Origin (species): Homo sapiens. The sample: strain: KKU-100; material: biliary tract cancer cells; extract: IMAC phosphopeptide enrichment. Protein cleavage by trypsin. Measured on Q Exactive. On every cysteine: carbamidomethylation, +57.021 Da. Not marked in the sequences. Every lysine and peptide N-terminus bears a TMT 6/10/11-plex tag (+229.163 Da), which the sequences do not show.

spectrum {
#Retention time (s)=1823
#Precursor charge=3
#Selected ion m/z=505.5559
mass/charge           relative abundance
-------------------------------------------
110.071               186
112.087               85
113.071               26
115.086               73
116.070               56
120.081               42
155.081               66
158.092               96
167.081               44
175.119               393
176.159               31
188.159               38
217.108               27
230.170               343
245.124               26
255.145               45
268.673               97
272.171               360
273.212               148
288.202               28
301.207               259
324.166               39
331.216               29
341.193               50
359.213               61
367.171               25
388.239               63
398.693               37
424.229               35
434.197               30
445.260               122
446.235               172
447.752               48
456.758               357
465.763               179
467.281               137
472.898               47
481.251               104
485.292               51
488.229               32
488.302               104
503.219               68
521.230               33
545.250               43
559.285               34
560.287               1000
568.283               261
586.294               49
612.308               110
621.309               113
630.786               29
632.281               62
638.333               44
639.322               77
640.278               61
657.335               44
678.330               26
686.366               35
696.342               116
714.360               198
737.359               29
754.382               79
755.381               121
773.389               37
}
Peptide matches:
* ASGDPGASGM(ox)S(ph)PR | 99%
Formula: C54[13C]4H97N17[15N]O25PS
Mass error: +1.6 ppm
Explained intensity: 51%
From protein: Putative RNA-binding protein 15B (RBM15B, Q8NDT2)
Position in protein: 99-111
Precursor neutral mass: 1513.646 Da
Residues whose order the peaks leave open: A7-S11
Peaks accounted for: 112.087 (imm R-NH3), 155.081 (PG internal), 158.092 (y1-NH3), 175.119 (y1), 230.170 (tag ion), 255.145 (y2-NH3), 272.171 (y2), 273.212 (a1), 301.207 (b1), 341.193 (y3-H3PO4), 388.239 (b2), 445.260 (b3), 472.898 (p-H3PO4³⁺), 488.229 (y4-H3PO4), 545.250 (y5-H3PO4), 560.287 (b4), 632.281 (y6-H3PO4), 657.335 (b5), 686.366 (a6), 714.360 (b6)